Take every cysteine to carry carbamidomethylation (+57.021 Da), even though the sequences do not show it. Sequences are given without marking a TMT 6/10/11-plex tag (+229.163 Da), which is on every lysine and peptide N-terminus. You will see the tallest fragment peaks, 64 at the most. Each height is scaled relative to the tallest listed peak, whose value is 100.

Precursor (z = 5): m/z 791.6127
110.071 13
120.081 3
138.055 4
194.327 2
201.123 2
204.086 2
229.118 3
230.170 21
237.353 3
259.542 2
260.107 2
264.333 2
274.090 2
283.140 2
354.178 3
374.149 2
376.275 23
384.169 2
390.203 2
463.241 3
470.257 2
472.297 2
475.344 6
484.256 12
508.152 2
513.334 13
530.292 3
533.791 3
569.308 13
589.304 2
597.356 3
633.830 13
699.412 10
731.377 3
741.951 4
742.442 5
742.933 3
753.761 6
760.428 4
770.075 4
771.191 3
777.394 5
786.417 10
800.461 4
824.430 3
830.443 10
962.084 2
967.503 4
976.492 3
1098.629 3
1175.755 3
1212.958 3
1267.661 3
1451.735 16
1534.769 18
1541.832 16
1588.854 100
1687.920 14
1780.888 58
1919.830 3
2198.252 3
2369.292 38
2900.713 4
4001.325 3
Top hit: IEPSSSHVAEGQTLDLNCVVPGQAHAQVTWHK (very high)
Modified residues: only the fixed ones | Monoisotopic mass: 3953.0260 Da | Mass error: +0.3 ppm | Matched intensity: 71% | Cleavages seen: 16 of 31 | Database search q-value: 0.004 | Organism: Homo sapiens | Residues whose order the peaks leave open: I1-E2, P3-S6, G11-Q12, T13-D15, L16-V19, P21-H25, Q27-V28
Peaks accounted for: 110.071 immonium H, 201.123 internal VT, 229.118 internal LD, 230.170 intact tag, 260.107 internal CV, 283.140 internal PGQ, 354.178 internal PGQA, 374.149 internal NCV, 376.275 y1, 472.297 b2, 484.256 b7(2+), 513.334 y2, 530.292 y12(3+), 533.791 b8(2+), 569.308 b9(2+), 633.830 b10(2+), 699.412 y3, 786.417 y12-NH3(2+), 800.461 y4, 824.430 b14-H2O(2+), 830.443 b6, 967.503 b7, 976.492 b26(3+), 1098.629 y7, 1451.735 b12, 1534.769 b13-H2O, 1588.854 y12, 1687.920 y13, 1780.888 b15

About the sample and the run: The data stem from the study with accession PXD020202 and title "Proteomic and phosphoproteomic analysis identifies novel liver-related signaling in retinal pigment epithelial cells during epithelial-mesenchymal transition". Source species: Homo sapiens. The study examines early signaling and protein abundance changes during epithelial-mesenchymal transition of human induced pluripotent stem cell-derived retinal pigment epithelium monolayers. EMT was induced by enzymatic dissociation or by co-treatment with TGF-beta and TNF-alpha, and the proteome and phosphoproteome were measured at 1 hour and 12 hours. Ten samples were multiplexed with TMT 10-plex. Sample conditions: strain: hiPSC-derived retinal pigment epithelium (from IMR-90 fibroblast iPSCs); material: cells. For digestion, trypsin was used. The instrument was Q Exactive. Peaks come from MaxQuant's processed lists, in which most multiply charged fragments are given as 1+.